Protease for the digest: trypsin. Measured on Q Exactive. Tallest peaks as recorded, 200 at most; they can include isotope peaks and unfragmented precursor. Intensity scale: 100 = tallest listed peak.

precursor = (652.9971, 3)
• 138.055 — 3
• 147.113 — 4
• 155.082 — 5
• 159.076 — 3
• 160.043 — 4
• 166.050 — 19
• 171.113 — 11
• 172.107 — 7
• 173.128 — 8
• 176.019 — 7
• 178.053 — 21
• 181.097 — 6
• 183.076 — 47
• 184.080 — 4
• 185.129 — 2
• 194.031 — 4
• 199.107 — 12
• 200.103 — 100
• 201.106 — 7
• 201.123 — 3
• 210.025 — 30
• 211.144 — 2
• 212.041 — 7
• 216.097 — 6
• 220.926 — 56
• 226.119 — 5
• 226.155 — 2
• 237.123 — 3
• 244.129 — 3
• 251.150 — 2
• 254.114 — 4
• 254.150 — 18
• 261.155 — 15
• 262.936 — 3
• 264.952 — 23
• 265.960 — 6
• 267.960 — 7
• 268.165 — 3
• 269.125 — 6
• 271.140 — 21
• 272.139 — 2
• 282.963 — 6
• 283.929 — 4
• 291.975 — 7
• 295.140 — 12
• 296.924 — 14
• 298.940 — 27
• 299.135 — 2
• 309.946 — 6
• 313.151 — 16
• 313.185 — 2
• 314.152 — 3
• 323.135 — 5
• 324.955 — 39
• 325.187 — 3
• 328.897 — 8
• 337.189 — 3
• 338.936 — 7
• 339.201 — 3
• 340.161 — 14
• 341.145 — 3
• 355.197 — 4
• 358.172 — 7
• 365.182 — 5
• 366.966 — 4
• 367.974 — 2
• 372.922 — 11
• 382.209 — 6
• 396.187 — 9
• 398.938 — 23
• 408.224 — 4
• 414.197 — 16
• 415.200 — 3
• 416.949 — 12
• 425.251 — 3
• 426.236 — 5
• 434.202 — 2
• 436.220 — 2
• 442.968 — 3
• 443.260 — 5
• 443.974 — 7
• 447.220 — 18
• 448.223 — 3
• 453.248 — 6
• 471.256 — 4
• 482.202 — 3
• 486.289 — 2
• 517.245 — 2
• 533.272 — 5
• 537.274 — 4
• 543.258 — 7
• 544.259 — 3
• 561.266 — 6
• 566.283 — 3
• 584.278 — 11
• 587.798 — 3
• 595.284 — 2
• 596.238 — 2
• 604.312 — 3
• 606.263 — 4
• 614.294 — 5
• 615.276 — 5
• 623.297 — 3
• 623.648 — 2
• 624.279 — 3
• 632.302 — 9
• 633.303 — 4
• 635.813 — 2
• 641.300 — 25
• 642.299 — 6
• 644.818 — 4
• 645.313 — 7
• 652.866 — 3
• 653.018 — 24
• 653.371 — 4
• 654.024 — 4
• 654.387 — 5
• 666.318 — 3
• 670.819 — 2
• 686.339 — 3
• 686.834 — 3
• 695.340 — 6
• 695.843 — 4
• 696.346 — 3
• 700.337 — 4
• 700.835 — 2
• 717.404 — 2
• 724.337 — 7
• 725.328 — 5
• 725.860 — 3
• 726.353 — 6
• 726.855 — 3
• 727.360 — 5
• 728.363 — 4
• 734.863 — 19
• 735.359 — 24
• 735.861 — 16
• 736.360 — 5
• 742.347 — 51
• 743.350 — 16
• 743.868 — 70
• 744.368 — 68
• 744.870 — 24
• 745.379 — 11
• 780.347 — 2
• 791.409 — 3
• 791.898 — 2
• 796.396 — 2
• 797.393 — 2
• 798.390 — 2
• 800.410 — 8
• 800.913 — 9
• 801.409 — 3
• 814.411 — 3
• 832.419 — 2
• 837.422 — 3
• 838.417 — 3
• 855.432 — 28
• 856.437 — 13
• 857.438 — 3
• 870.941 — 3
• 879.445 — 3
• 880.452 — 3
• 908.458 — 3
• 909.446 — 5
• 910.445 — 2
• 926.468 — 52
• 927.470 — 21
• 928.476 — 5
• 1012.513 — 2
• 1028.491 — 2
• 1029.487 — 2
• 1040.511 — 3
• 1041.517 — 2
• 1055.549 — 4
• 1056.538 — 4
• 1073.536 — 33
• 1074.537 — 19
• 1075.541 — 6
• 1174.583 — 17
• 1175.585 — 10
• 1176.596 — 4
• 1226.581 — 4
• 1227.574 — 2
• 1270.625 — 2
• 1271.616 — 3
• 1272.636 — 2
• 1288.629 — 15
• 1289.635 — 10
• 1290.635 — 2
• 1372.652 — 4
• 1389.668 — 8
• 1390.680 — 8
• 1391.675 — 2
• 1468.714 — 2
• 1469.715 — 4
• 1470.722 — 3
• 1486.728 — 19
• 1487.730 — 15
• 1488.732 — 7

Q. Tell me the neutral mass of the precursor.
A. Result 1955.969 Da; calc: (m/z − 1.00728) × 3.

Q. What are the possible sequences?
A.
#1 AQASLPTNTFAITGHGENK [99%]

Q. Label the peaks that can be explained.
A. b2 (200.103), y14++ (743.868), y14++ iso1 (744.368), y9 (926.468), y7 (742.347), b2-NH3 (183.076), y10 (1073.536), y8 (855.432), y6 (641.300), y14++ iso2 (744.870), y14-NH3++ (735.359), y9 iso1 (927.470), b3 (271.140), y10 iso1 (1074.537), y14-H2O++ (734.863), y14 (1486.728), y4 (447.220), y11 (1174.583), internal PTNT (414.197), y7 iso1 (743.350), internal PTN (313.151), y14-NH3++ iso1 (735.861), y14 iso1 (1487.730), y2 (261.155), y12 (1288.629), b4-H2O (340.161), y8 iso1 (856.437), internal PT (199.107), internal PTN-H2O (295.140), internal PT-CO (171.113), y5 (584.278), y12 iso1 (1289.635), y11 iso1 (1175.585), y15++ iso1 (800.913), internal PTNTFA (632.302), y13 iso1 (1390.680), y15++ (800.410), y13 (1389.668), internal SL-CO (173.128), a2 (172.107), y14 iso2 (1488.732), b2 iso1 (201.106), y7-H2O (724.337), b4 (358.172), internal TN (216.097), y13++ (695.340), y6 iso1 (642.299), b5-H2O (453.248), internal PT-H2O (181.097), internal PTNTF (561.266), y10 iso2 (1075.541), a5 (443.260), y9 iso2 (928.476), y14-NH3++ iso2 (736.360), y7-NH3 (725.328), y9-NH3 (909.446), internal LPTN (426.236), y1 (147.113), b2-NH3 iso1 (184.080), y12++ (644.818), y13++ iso1 (695.843), y13-NH3 (1372.652), y10++ (537.274), y11 iso2 (1176.596), b5 (471.256), internal PTNTFA iso1 (633.303), b3-NH3 (254.114), y13-H2O++ (686.339), y8-H2O (837.422), y8 iso2 (857.438), y6-NH3 (624.279), y17++ (879.445), y11++ (587.798), y9-H2O (908.458), internal SL (201.123), y15++ iso2 (801.409), y4 iso1 (448.223), y15-H2O++ (791.409), internal AS (159.076), internal PTNT iso1 (415.200), b4-NH3 (341.145), internal PTN iso1 (314.152), y13++ iso2 (696.346), y2-NH3 (244.129), y12-H2O++ (635.813), internal AI (185.129), y12-H2O (1270.625), y12 iso2 (1290.635), y14-H2O (1468.714), internal NTFA (434.202), y15-NH3++ (791.898), y9-NH3 iso1 (910.445), y13 iso2 (1391.675), internal LP (211.144)

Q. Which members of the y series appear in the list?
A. y1, y2, y4, y5, y6, y7, y8, y9, y10, y11, y12, y13, y14, y15 and y17.

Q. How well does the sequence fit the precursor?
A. m/z calculated: 652.9973. Resulting error: -0.3 ppm.

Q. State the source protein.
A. Transcription factor BTF3 (bic, Q9U9Q7), residues 74 to 92.

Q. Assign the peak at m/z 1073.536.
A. The peak at m/z 1073.536 belongs to y10, i.e. the last 10 residues (FAITGHGENK), charge 1+.